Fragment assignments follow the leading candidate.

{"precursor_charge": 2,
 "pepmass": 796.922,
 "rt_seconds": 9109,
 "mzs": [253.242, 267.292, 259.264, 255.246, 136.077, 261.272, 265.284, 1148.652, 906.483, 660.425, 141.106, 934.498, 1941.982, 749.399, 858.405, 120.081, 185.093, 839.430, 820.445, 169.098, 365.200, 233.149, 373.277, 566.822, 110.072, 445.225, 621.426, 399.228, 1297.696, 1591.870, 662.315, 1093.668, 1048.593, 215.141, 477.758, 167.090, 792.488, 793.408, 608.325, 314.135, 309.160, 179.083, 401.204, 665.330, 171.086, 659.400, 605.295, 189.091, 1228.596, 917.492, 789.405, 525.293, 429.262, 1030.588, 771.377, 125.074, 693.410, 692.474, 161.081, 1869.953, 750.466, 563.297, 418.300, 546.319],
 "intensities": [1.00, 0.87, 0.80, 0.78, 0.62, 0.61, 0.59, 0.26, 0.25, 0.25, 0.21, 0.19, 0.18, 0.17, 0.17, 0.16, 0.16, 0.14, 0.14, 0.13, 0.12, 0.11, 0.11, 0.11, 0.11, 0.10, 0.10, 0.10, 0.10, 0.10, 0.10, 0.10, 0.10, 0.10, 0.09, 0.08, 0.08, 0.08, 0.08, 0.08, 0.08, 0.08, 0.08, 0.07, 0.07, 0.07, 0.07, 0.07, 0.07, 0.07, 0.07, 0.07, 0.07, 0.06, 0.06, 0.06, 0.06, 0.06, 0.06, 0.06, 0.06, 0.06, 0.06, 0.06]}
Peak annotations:
ion	m/z
y2-H2O	215.14
y2	233.15
b1	418.30
y4	445.23
b3	660.43
b4	820.45
b5	934.50
b7	1148.65
First choice: (tmtpro)-LEIC(cam)NLTPDTL
Confidence: uncertain, 40%

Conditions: The sample was obtained from Cricetulus griseus. Experimental condition: run type: fraction series; strain: CHO-K1 GS; material: cells; extract: tryptic peptides, high pH reversed-phase fraction; fraction: fraction 2. Protease used: trypsin. Instrument of acquisition: timsTOF Pro.